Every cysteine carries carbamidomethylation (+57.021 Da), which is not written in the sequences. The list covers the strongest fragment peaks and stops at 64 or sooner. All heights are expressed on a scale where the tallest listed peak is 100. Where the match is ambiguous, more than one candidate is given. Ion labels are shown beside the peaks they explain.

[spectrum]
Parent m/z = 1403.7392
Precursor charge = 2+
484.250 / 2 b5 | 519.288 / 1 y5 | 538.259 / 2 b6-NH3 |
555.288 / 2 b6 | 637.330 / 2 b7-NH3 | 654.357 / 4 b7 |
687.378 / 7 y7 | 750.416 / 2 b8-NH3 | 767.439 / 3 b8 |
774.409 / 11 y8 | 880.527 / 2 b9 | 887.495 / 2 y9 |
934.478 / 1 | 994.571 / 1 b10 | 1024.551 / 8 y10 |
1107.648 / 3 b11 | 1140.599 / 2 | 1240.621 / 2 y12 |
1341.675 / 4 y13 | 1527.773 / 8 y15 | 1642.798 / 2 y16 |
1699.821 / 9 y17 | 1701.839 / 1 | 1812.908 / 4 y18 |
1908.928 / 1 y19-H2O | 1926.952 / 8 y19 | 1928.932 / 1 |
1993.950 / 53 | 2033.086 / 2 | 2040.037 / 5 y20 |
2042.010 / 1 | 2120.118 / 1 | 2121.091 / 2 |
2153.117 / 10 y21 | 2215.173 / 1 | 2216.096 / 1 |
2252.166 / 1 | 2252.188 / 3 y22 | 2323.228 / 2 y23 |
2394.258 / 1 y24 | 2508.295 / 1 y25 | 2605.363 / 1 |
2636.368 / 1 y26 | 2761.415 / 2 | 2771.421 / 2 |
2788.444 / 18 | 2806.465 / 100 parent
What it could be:
* GIQNAAVLLNLGDSVTTDHISPAGSISR, 0.99
PTMs: none
Calculated mass: 2805.4621 Da
Precursor mass error: +0.6 ppm
Stretches of unproven order: G1-I2, S14-V15, T17-D18, P22-A23, G24-R28

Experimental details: This sample is of Nematostella vectensis origin. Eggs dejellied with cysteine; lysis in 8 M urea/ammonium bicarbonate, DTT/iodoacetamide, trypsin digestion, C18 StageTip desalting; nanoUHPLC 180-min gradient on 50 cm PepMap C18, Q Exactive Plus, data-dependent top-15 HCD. Digestion was done with trypsin. Fragment m/z values are singly charged equivalents where a charge could be assigned, and as recorded otherwise.